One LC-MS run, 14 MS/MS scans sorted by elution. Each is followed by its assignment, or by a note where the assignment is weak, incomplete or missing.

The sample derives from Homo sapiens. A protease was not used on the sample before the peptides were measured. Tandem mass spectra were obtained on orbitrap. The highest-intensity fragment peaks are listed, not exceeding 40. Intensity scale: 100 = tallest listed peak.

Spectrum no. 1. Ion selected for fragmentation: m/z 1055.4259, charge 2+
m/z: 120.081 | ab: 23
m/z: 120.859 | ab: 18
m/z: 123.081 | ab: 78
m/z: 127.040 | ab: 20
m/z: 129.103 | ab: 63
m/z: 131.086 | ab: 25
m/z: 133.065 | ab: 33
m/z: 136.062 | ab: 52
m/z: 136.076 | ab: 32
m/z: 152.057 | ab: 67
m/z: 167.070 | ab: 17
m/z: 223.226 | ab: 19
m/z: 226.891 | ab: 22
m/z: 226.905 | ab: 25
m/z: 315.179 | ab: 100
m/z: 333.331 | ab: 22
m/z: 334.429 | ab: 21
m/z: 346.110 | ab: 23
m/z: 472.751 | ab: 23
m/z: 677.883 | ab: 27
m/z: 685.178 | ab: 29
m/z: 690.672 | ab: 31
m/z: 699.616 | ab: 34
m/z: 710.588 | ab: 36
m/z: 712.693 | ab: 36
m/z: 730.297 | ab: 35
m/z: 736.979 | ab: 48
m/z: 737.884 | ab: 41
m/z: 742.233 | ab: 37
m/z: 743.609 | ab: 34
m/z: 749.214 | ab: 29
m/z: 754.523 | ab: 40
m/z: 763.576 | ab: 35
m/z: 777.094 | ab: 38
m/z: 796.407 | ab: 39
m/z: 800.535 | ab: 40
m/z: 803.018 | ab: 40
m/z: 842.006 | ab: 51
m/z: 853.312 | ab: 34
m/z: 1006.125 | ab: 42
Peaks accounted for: no ion series assigned
Best hit: unidentified
Observed mass: 2108.837 Da

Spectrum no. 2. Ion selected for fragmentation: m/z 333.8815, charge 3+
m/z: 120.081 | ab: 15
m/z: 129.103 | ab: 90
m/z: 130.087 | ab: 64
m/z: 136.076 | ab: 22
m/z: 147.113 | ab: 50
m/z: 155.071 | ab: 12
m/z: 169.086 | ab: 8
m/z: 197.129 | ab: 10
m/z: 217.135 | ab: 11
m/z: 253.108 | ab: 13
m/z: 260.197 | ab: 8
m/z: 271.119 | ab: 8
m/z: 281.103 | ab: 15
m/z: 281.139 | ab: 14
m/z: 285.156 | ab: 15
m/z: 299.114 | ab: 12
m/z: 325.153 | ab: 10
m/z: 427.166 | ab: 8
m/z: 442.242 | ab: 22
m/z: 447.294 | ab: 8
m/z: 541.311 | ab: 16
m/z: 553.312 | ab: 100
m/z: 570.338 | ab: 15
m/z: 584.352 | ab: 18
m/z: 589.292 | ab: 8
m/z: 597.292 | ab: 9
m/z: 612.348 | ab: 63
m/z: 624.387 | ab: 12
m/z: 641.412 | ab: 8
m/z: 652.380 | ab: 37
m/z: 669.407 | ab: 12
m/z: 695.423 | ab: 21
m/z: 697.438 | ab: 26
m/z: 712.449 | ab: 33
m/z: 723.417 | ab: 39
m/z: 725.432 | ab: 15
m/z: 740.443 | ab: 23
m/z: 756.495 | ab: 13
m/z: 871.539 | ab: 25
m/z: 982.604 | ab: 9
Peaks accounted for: 129.103 is y1-H2O, 130.087 is y1-NH3, 147.113 is y1, 260.197 is y2, 442.242 is int LRGD, 553.312 is b5-NH3, 570.338 is b5, 641.412 is a6, 652.380 is b6-NH3, 669.407 is b6, 712.449 is a7, 723.417 is b7-NH3, 740.443 is b7, 871.539 is y8
Best hit: KLRGDVAIK (confidence 95%)
Share of listed intensity explained: 57%
Observed mass: 998.623 Da

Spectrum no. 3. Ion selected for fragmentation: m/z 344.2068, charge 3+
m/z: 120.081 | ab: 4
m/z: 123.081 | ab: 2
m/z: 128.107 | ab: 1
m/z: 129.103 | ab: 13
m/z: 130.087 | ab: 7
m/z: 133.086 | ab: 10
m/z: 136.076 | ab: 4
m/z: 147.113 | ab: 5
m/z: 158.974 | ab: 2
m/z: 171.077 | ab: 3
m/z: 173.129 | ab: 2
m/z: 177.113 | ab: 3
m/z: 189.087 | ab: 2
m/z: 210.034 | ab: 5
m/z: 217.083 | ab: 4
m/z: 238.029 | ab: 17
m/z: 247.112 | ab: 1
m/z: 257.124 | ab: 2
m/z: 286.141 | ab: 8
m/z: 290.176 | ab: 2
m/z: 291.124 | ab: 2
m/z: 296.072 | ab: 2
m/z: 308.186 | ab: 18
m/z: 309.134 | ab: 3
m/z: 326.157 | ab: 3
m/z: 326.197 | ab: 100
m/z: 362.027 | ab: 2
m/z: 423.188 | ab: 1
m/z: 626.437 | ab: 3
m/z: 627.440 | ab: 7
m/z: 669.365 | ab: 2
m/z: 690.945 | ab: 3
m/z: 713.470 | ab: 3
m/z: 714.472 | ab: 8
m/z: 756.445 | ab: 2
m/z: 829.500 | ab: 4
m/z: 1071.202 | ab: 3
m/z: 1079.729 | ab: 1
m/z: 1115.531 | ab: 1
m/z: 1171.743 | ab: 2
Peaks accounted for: no ion series assigned
Best hit: no reliable match
Observed mass: 1029.599 Da

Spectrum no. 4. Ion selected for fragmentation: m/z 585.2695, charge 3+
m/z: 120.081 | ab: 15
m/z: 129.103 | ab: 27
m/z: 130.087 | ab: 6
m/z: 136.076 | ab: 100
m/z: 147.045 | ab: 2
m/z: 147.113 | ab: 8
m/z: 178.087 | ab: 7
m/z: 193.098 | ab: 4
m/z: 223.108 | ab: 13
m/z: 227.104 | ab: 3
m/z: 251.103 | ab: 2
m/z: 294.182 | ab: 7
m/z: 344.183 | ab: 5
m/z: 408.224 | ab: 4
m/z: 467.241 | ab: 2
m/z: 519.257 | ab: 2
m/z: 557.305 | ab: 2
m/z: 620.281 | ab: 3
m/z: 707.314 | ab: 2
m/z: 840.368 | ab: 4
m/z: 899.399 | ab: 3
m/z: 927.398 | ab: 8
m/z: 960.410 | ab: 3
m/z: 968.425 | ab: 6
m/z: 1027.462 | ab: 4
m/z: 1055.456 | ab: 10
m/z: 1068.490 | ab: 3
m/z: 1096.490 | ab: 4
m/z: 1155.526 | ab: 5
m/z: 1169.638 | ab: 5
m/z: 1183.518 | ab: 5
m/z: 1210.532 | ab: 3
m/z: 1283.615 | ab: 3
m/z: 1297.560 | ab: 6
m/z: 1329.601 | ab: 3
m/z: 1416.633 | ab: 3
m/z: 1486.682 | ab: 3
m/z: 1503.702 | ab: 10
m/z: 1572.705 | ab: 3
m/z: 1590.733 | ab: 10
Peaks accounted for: 120.081 is F immonium, 129.103 is y1-H2O, 130.087 is y1-NH3, 136.076 is Y immonium, 147.113 is y1, 223.108 is a2, 251.103 is b2, 294.182 is y2, 408.224 is y3, 519.257 is y4-NH3, 899.399 is a8, 927.398 is b8, 1283.615 is y10, 1486.682 is y12-NH3, 1503.702 is y12, 1590.733 is y13
Best hit: YSGYQRDGYQQNFK (confidence 98%)
Share of listed intensity explained: 69%
Observed mass: 1752.787 Da

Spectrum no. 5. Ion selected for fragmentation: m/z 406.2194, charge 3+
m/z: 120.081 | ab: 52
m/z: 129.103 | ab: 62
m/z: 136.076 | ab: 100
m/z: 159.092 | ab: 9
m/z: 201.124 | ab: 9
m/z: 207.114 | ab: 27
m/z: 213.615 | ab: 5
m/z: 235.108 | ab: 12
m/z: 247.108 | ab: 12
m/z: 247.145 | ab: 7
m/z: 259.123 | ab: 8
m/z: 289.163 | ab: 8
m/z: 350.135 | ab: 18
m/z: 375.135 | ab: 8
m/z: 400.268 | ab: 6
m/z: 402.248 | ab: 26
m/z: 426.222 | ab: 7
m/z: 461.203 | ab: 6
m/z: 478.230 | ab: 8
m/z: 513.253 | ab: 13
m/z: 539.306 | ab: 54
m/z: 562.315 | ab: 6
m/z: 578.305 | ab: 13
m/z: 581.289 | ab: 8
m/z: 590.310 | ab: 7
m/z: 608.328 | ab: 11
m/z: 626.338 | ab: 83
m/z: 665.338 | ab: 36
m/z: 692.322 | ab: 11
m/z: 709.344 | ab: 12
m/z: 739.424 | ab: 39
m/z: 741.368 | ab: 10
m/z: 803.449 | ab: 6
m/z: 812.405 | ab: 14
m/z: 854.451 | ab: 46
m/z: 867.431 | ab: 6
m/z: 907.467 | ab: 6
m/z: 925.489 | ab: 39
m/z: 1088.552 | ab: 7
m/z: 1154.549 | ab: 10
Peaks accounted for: 136.076 is Y immonium, 201.124 is int LS, 207.114 is int YA-CO, 235.108 is int YA, 350.135 is int YAD, 402.248 is y3, 461.203 is b4-NH3, 478.230 is b4, 539.306 is y4, 608.328 is y5-H2O, 626.338 is y5, 739.424 is y6, 854.451 is y7, 925.489 is y8, 1088.552 is y9
Best hit: KYADLSHNRL (confidence 90%)
Share of listed intensity explained: 59%
Observed mass: 1215.636 Da

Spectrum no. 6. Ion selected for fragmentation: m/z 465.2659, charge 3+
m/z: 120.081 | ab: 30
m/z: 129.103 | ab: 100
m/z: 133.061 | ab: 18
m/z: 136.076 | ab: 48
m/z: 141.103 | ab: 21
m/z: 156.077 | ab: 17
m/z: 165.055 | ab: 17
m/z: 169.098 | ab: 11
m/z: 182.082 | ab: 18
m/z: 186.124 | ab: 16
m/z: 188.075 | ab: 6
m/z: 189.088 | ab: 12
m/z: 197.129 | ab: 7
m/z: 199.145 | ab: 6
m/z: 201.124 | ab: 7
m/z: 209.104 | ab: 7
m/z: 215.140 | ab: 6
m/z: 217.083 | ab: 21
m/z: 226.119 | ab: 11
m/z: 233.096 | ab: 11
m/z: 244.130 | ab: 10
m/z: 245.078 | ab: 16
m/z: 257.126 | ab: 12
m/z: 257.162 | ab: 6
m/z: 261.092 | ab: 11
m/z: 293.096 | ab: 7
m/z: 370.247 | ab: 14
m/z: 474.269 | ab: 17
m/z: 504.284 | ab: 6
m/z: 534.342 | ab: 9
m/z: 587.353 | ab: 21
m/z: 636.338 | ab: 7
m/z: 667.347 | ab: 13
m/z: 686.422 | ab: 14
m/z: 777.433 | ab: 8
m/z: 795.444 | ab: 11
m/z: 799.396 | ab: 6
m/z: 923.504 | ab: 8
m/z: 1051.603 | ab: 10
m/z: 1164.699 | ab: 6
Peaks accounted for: 120.081 is F immonium, 133.061 is y1, 136.076 is Y immonium, 141.103 is a2, 169.098 is b2, 226.119 is b3, 257.162 is int AGK, 370.247 is int AGKL, 504.284 is int FDKL, 636.338 is y5, 799.396 is y6
Best hit: PAGKLKYFDKLN (confidence 90%)
Share of listed intensity explained: 30%
Observed mass: 1392.776 Da

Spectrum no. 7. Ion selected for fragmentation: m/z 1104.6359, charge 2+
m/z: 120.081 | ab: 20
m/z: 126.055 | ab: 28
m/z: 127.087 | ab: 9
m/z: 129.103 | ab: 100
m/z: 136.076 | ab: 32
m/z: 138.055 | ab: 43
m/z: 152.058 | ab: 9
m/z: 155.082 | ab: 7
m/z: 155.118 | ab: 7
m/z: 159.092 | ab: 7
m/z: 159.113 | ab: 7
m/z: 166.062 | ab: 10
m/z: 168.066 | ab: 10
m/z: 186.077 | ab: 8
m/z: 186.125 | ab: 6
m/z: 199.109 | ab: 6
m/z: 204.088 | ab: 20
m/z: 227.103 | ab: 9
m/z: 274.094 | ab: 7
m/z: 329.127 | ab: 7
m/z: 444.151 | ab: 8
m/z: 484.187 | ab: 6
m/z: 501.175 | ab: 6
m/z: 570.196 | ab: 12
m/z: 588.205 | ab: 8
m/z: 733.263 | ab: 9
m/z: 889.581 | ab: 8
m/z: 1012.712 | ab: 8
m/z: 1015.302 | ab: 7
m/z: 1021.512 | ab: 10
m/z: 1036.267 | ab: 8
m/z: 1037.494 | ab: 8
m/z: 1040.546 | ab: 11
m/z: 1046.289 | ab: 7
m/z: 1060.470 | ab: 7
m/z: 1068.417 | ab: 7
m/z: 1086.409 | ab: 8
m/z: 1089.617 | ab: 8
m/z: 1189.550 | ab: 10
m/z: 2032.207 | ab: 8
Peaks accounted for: no ion series assigned
Best hit: no peptide assigned
Observed mass: 2207.257 Da

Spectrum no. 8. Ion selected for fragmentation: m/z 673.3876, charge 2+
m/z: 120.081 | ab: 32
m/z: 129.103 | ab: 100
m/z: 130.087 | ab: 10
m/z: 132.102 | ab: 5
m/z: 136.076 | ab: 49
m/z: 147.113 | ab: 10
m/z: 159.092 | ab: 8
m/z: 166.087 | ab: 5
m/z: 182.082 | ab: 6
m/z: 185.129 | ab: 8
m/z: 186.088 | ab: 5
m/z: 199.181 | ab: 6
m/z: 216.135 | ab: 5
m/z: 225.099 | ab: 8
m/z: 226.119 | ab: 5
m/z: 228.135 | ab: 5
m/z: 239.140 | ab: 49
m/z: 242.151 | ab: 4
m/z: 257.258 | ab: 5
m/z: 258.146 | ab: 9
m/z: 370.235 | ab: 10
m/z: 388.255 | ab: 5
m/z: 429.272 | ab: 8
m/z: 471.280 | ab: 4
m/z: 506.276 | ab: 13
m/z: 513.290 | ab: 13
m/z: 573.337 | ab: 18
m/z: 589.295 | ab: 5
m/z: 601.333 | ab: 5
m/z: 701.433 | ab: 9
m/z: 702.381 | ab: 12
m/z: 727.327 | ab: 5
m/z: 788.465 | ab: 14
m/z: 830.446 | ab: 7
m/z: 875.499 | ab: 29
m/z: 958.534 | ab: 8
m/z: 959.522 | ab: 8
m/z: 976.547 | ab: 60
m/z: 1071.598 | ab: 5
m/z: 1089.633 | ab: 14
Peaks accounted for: 129.103 is y1-H2O, 130.087 is y1-NH3, 147.113 is y1, 258.146 is b2, 388.255 is y3, 958.534 is b8, 1071.598 is b9
Best hit: KEIETQKTLQK (confidence 40%) or MKRAKEDVLQK (confidence 15%)
The evidence is split between these peptides.
Observed mass: 1344.761 Da

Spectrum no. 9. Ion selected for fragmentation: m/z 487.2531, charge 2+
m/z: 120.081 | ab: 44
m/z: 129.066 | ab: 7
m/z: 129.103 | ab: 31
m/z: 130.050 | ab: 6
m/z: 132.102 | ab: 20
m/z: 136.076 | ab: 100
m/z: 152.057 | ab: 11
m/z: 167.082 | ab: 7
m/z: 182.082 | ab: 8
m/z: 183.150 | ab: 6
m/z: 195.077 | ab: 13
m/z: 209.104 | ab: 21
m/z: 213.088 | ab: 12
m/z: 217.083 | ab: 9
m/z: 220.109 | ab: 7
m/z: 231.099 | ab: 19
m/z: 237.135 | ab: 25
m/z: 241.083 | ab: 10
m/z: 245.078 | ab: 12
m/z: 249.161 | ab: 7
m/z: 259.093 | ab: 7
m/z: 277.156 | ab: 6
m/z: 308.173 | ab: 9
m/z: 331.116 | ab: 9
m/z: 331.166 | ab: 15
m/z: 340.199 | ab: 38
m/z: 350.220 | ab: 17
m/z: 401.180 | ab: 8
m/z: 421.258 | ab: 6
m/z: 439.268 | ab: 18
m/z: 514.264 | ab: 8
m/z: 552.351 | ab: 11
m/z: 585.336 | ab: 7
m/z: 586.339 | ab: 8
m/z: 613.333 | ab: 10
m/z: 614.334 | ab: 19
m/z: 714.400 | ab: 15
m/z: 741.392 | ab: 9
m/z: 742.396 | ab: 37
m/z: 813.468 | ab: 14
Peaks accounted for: 132.102 is y1, 136.076 is Y immonium, 231.099 is a2, 241.083 is b2-H2O, 259.093 is b2, 308.173 is int VHA, 340.199 is y3, 350.220 is int LVH, 421.258 is y4-H2O, 439.268 is y4, 552.351 is y5
Best hit: EEYLVHAL (confidence 95%)
Share of listed intensity explained: 40%
Observed mass: 972.492 Da

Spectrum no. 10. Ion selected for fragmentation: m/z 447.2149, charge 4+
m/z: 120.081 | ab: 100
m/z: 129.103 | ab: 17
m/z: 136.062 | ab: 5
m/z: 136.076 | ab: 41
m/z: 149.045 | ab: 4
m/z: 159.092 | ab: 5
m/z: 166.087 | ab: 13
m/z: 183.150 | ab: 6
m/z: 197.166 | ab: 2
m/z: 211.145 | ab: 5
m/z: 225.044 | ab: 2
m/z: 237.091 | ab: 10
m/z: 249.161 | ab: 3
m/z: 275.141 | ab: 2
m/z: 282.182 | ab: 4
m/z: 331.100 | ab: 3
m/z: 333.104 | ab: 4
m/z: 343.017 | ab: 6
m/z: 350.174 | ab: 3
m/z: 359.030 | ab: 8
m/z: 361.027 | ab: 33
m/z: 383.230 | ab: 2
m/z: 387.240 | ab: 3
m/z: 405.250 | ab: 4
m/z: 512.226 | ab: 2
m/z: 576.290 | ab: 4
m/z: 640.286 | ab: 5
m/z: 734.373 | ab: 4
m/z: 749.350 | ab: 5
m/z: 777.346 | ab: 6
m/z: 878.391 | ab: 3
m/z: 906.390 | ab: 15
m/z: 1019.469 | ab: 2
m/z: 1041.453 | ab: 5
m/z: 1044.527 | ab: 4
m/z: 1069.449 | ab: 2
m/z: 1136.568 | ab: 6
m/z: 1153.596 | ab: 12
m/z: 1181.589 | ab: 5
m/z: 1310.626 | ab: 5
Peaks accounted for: 120.081 is F immonium, 136.076 is Y immonium, 166.087 is y1, 183.150 is int LP-CO, 211.145 is int LP, 275.141 is b2-NH3, 387.240 is b3-H2O, 405.250 is b3, 512.226 is int PYNH, 640.286 is int PYNHQ, 777.346 is int PYNHQH, 1044.527 is b8, 1153.596 is a9, 1181.589 is b9, 1310.626 is b10
Best hit: KYLPYNHQHEYFF (confidence 90%)
Share of listed intensity explained: 57%
Observed mass: 1784.830 Da

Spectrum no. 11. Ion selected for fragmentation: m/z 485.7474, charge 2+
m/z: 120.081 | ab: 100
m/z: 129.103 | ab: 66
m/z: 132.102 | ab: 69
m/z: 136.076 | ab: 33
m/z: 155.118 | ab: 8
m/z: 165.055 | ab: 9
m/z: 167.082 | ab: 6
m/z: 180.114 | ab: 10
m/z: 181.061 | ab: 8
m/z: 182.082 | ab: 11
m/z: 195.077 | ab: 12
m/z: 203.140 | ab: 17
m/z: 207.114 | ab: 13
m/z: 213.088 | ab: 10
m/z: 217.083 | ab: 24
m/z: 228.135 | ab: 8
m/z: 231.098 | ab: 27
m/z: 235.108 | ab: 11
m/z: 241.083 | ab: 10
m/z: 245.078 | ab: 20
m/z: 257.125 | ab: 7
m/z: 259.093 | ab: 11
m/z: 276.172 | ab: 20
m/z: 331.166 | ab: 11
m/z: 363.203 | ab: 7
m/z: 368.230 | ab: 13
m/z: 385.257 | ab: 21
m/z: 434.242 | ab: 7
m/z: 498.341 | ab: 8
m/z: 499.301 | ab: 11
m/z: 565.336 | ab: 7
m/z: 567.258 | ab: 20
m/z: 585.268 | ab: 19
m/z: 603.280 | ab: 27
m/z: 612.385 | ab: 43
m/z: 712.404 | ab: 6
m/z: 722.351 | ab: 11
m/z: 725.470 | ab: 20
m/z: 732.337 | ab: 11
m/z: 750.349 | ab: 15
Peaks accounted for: 120.081 is F immonium, 132.102 is y1, 203.140 is y2, 231.098 is a2, 241.083 is b2-H2O, 259.093 is b2, 363.203 is int FKS, 434.242 is int KSFA, 565.336 is y5, 603.280 is b5-H2O, 712.404 is y6, 750.349 is b6-H2O
Best hit: EEFKSFAL (confidence 80%)
Observed mass: 969.480 Da

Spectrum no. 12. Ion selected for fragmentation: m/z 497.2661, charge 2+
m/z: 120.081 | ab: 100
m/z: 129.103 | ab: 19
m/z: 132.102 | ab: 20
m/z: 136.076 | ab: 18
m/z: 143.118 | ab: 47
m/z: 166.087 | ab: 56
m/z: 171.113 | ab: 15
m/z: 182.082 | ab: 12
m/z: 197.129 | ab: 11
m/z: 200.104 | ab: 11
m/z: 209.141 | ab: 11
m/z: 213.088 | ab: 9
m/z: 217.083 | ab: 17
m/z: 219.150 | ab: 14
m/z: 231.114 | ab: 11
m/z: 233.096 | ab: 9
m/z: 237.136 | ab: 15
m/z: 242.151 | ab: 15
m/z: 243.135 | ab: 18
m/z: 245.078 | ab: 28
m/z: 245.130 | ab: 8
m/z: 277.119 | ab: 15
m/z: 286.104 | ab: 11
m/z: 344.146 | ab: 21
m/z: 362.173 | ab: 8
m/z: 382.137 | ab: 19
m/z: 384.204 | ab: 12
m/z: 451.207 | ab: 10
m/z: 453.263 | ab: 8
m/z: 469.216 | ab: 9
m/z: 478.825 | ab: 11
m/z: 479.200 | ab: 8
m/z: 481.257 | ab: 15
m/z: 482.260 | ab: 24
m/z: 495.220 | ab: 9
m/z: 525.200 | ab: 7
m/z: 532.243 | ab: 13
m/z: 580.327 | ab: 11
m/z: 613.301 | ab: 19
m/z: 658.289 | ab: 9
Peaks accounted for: no ion series assigned
Best hit: no reliable match
Observed mass: 992.518 Da

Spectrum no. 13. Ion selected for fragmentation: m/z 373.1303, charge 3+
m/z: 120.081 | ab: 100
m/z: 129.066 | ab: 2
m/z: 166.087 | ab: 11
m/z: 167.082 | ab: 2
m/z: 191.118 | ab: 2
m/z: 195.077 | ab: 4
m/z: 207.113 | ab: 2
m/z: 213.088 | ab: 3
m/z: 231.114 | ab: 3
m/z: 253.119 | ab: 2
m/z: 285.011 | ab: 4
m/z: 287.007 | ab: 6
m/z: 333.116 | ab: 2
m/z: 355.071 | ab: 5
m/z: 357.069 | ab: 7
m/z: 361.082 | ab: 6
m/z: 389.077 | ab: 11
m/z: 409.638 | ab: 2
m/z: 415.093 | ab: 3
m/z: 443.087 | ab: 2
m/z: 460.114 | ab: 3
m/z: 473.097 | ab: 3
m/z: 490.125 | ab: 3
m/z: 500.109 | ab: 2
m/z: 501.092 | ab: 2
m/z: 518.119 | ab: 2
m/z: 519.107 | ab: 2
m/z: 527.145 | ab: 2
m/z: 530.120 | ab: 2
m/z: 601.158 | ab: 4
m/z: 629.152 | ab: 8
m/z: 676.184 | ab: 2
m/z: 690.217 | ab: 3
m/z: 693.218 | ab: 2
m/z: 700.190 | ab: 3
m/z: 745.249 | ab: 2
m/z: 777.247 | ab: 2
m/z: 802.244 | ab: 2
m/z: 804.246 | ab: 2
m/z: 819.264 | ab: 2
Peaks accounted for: no ion series assigned
Best hit: unknown
Observed mass: 1116.369 Da

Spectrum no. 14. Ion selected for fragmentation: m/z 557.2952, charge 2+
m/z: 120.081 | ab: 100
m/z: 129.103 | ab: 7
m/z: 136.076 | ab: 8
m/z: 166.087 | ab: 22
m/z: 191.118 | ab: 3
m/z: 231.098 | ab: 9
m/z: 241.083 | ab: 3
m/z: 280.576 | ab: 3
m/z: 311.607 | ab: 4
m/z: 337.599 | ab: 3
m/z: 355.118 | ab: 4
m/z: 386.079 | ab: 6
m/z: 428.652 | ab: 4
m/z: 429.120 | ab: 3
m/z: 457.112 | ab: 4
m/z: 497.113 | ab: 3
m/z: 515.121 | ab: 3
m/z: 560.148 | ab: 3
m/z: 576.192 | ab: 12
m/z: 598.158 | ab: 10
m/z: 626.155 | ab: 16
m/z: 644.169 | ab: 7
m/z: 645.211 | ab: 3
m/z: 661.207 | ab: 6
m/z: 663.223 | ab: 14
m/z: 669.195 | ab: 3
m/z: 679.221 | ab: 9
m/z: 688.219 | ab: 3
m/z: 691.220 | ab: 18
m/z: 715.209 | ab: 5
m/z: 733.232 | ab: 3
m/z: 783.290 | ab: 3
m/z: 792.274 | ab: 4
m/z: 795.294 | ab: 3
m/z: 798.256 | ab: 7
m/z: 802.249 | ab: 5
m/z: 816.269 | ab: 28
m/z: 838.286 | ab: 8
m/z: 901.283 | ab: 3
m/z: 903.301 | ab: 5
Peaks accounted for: no ion series assigned
Best hit: not identified
Observed mass: 1112.576 Da